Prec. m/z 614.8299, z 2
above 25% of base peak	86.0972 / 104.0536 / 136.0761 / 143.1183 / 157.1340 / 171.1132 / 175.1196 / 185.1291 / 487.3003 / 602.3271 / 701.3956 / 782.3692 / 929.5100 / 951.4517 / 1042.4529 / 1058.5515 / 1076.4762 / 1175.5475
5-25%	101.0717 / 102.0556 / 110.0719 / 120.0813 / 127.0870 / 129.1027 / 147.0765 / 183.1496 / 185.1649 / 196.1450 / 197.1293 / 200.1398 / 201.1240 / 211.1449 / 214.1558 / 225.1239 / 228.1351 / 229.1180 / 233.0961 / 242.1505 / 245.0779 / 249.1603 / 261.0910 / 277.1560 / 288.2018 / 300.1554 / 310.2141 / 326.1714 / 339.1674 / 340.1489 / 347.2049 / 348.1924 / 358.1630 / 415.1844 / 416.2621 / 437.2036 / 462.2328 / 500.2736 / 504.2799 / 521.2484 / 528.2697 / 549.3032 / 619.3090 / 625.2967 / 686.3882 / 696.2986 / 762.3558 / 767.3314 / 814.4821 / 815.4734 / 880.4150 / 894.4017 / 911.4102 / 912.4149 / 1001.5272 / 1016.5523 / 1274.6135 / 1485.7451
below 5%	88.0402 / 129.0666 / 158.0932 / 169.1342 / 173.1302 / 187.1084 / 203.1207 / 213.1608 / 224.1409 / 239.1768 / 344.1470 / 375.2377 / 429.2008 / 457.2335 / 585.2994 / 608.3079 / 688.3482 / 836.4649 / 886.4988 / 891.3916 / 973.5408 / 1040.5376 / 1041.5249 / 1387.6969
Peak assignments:
m/z 602.3271: y5+
m/z 86.0972: imm(L/I)
m/z 143.1183: a2+
m/z 701.3956: y6+
m/z 171.1132: b2+
m/z 487.3003: y4+
m/z 175.1196: y1+
m/z 1058.5515: y9+
m/z 929.5100: y8+
m/z 415.1844: b4+
m/z 814.4821: y7+
m/z 101.0717: imm(Q)
m/z 528.2697: b5+
m/z 102.0556: imm(E)
m/z 500.2736: a5+
m/z 300.1554: b3+
m/z 358.1630: internal-EDL
m/z 340.1489: internal-EDL-H2O
m/z 416.2621: y3+
m/z 288.2018: y2+
m/z 344.1470: internal-VED
m/z 88.0402: imm(D)
m/z 1040.5376: y9-H2O+
m/z 585.2994: y5-NH3+
m/z 158.0932: y1-NH3+
m/z 457.2335: internal-VEDL
m/z 1041.5249: y9-NH3+
Peptide: AVEDLVN(deam)AQIR, almost certain, 99%
PTMs: deamidation on N7 | Chemical formula: C52H89N15O19 | Monoisotopic mass: 1227.6459 Da | Mass error: -0.5 ppm | Intensity explained: 41% | Bond coverage: 9 of 10 | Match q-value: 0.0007

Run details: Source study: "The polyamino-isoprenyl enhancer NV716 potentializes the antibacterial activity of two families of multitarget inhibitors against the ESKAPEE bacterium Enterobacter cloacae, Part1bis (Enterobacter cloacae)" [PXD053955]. The biological source of the sample is Enterobacter cloacae. Sample conditions: strain: ATCC 23355; material: cell lysate; extract: streptavidin enrichment of click-labelled proteins. The protease used was trypsin. Instrument: Q Exactive Plus. These are deconvoluted peaks, so an ion of higher charge, the precursor included, can appear at its 1+ m/z.